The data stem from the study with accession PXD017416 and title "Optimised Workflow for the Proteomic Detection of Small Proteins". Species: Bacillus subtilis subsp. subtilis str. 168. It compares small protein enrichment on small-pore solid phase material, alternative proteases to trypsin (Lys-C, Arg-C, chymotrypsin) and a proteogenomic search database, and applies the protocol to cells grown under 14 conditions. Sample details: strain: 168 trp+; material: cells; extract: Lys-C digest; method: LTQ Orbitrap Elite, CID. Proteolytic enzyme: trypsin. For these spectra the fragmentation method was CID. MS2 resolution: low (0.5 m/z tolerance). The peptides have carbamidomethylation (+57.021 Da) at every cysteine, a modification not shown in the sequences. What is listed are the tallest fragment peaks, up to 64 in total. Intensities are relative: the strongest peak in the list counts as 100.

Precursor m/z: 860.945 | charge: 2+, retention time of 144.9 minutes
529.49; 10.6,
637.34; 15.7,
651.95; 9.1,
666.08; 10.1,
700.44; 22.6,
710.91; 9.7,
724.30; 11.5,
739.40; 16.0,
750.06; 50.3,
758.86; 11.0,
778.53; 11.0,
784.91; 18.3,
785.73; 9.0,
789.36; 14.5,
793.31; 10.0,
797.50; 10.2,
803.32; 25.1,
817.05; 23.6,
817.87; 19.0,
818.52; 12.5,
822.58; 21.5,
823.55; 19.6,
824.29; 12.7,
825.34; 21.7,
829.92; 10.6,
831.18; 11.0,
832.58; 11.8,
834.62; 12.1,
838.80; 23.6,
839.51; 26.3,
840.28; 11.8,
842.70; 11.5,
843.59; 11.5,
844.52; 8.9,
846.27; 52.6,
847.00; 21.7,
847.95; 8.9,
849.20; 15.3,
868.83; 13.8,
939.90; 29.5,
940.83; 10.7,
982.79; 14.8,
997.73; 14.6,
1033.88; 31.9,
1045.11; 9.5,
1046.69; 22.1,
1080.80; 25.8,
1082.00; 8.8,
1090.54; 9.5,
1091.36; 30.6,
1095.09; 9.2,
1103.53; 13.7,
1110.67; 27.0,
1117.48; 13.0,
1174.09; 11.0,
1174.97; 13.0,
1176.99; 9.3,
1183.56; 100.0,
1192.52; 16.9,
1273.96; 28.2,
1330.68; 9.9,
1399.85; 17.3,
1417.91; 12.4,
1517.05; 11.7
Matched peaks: 724.30 -> y7 | 1192.52 -> y11 | 529.49 -> b4 | 739.40 -> b6 +PL | 997.73 -> b8 +EE | 1110.67 -> b9 +L | 1330.68 -> b11 +YG | 1417.91 -> b12 +S | 750.06 -> b13-H2O²⁺
Candidate sequences:
1. (carb)-IIMKPLEELYGSVEG, probability 85%
Modified residues: carbamylation on the N-terminus; Formula: C77H125N17O25S; Explained intensity: 15%; Source protein: UPF0342 protein YheA (yheA, O07542); Position in protein: 103-117